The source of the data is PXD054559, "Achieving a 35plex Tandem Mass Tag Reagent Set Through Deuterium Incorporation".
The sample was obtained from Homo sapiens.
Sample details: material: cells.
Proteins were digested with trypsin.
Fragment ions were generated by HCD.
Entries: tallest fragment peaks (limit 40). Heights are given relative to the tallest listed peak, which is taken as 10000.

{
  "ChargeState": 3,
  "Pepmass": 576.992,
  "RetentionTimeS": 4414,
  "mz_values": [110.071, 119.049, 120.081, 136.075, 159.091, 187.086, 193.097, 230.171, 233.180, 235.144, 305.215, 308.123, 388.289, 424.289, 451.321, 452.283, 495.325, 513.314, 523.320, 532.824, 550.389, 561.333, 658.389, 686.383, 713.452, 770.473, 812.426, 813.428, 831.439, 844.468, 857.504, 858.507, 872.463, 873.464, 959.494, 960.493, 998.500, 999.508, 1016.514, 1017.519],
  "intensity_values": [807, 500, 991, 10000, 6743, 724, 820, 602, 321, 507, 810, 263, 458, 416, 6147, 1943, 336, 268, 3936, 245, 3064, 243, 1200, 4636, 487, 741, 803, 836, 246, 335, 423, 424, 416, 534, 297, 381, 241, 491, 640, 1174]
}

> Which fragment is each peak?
{"136.075": "Y immonium", "159.091": "W immonium", "451.321": "y1", "686.383": "b3", "523.320": "b2", "550.389": "y2", "452.283": "b1", "658.389": "a3", "120.081": "F immonium", "305.215": "tag ion", "770.473": "y4", "1016.514": "b6", "713.452": "y3", "858.507": "y5 M+1", "857.504": "y5", "424.289": "a1", "872.463": "b4", "495.325": "a2", "844.468": "a4", "959.494": "b5", "308.123": "int SGY", "998.500": "b6-H2O"}

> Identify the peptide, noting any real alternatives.
[+304.2071]-FAYWSGYVK[+304.2071] 99%

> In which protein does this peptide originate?
Nucleoporin NUP188 (NUP188, Q5SRE5), residues 1072 to 1080.

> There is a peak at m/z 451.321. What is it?
Assignment for m/z 451.321: y1, i.e. the last residue (K), charge 1+.